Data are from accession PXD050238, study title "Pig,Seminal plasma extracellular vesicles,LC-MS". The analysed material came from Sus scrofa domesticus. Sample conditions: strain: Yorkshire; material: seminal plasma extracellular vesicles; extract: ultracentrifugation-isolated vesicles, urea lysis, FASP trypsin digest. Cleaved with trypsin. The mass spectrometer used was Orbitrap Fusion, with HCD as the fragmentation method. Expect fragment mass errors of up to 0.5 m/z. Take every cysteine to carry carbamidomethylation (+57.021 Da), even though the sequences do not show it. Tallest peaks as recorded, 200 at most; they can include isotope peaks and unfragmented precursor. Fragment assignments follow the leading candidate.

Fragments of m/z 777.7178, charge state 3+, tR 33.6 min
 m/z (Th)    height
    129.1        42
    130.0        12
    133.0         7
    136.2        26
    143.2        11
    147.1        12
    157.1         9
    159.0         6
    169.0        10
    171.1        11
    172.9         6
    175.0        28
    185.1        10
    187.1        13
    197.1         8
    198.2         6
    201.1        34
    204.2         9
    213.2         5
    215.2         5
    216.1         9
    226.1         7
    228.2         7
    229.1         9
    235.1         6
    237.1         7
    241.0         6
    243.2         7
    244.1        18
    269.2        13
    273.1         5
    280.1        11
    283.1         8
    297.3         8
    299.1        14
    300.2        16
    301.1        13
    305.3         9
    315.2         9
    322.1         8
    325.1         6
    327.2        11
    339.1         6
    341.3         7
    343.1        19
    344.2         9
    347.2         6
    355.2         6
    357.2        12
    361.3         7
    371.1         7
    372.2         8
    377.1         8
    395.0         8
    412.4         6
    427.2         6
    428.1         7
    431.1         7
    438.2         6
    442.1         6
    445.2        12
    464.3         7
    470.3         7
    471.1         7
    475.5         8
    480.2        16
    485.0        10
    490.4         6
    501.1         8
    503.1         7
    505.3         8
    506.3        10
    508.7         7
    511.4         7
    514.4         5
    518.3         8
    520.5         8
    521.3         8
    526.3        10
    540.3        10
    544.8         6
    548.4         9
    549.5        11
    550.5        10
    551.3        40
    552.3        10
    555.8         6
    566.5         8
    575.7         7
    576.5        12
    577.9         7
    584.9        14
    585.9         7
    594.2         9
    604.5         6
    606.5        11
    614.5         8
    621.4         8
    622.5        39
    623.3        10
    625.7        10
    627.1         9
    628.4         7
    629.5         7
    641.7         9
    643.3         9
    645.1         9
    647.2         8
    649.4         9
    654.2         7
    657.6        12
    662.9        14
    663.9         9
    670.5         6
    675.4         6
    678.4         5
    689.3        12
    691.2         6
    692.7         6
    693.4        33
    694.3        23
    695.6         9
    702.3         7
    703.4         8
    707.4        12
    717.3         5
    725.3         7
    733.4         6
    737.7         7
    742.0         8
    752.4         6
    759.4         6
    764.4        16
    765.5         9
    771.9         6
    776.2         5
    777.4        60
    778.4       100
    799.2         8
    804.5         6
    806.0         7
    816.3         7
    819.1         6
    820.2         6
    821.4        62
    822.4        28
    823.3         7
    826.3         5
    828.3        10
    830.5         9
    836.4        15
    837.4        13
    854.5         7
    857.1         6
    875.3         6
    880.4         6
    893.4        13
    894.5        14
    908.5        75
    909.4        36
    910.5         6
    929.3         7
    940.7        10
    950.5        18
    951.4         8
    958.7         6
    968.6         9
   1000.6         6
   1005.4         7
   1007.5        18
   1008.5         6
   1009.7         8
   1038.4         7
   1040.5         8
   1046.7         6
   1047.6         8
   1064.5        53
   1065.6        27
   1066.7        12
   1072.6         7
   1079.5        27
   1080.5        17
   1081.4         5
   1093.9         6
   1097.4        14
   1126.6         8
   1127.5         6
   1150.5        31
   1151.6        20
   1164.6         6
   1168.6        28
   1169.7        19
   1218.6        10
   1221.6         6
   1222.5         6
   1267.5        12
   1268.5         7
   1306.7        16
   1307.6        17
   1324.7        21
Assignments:
  908.5 y10
  821.4 y9
  1064.5 y12
  551.3 y5
  622.5 y6
  909.4 y10 13C
  693.4 y7
  1150.5 b11-H2O
  175.0 y1
  822.4 y9 13C
  1168.6 b11
  1079.5 b10-H2O or b23++
  1065.6 y12 13C
  1324.7 b13
  1151.6 b11-H2O 13C
  1169.7 b11 13C
  1007.5 y11
  764.4 y8
  480.2 y4
  1097.4 b10
  662.9 b13++
  1267.5 b12
  552.3 y5 13C
  623.3 y6 13C
  968.6 b9
  765.5 y8 13C
  322.1 y2
  854.5 b7
  725.3 b6
  1268.5 b12 13C
  675.4 y7-H2O
  1008.5 y11 13C
  771.9 parent-H2O+++
Candidate sequences:
* EPVNREEGGEAVGVSGAAAASAFR (almost certain)
Elemental formula: C97H155N31O36
Precursor error: +2.8 ppm
Intensity explained: 31%
Backbone bonds with an ion: 16 of 23
Measured neutral mass: 2330.132 Da
Order not fixed by the main ion series: E1-E6, S21-A22